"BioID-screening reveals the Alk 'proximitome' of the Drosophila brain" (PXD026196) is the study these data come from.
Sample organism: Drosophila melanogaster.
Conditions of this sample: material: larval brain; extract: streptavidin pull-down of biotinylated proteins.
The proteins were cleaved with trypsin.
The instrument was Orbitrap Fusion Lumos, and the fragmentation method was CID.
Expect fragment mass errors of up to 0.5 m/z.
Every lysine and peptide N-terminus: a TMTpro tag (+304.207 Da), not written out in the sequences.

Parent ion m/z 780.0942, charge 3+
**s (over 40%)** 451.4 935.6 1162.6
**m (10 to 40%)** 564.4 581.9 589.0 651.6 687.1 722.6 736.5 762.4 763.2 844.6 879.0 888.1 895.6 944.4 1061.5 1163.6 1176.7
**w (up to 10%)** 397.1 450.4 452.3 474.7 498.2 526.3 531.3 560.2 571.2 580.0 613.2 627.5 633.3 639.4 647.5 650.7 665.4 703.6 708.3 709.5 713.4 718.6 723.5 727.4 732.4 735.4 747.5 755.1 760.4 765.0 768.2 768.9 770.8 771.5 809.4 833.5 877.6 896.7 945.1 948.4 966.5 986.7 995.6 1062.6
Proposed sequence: EAAAGEDITPLADESIK [high, 99%]
Modifications: only the fixed ones | Molecular formula: C89[13C]14H170N20[15N]4O36 | Share of listed intensity explained: 68% | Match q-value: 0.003 | Protein: A-kinase anchor protein 200 (Akap200, Q9VLL3) | Order not shown by the fragments: E1-A4, G5-E6, P10-L11, D13-E14
Assigned peaks:
m/z 451.4: y1
m/z 452.3: y1 13C
m/z 564.4: y2
m/z 581.9: b9²⁺
m/z 589.0: y8²⁺
m/z 639.4: y9²⁺
m/z 647.5: b4
m/z 651.6: y3
m/z 687.1: b11²⁺ or y10-H2O²⁺
m/z 722.6: b12²⁺
m/z 833.5: b6
m/z 844.6: b14²⁺
m/z 877.6: y5-H2O
m/z 879.0: b15-H2O²⁺
m/z 888.1: b15²⁺
m/z 895.6: y5
m/z 896.7: y5 13C
m/z 935.6: b16-H2O²⁺
m/z 948.4: b7
m/z 966.5: y6
m/z 1061.5: b8
m/z 1062.6: b8 13C
m/z 1162.6: b9
m/z 1163.6: b9 13C
m/z 1176.7: y8